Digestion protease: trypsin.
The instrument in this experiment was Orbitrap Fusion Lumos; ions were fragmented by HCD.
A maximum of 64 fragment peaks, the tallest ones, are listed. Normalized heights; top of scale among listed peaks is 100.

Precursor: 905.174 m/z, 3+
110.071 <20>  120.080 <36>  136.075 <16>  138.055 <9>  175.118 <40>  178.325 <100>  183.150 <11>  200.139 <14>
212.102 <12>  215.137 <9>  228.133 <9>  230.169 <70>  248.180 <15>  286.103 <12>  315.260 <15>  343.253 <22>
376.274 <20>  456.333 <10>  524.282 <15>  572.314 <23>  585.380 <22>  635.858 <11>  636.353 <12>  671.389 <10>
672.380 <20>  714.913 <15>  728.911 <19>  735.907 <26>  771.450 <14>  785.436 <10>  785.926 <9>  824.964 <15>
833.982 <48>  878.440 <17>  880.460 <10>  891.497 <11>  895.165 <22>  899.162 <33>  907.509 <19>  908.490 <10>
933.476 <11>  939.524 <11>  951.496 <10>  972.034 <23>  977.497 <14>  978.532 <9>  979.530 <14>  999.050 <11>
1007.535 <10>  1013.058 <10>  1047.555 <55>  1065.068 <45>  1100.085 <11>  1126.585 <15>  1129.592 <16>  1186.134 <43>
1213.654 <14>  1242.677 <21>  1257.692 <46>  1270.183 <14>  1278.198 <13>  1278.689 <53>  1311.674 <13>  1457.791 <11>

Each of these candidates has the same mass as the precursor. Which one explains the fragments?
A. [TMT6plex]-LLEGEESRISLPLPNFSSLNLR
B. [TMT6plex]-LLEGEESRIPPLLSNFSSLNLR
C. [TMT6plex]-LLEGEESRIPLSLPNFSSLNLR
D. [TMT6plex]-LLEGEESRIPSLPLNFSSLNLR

Answer A: [TMT6plex]-LLEGEESRISLPLPNFSSLNLR.

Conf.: 99%
Identified fragments:
120.080 imm. F
175.118 y1
200.139 int. LN-CO
212.102 int. PN
228.133 int. LN
230.169 whole tag
315.260 a1
343.253 b1
456.333 b2
524.282 y9++
572.314 b8++
585.380 b3
671.389 y6-H2O
672.380 b10++
728.911 b11++
771.450 b5
824.964 b13-H2O++
833.982 b13++
899.162 parent-H2O+++
907.509 y16++
933.476 y8-NH3
939.524 b15++
972.034 y17++
1013.058 b16++
1047.555 y9
1065.068 y19++
1100.085 b18++
1126.585 b8-NH3
1129.592 y20++
1186.134 y21++
1213.654 b20++
1257.692 y11
1270.183 b21++
1457.791 y13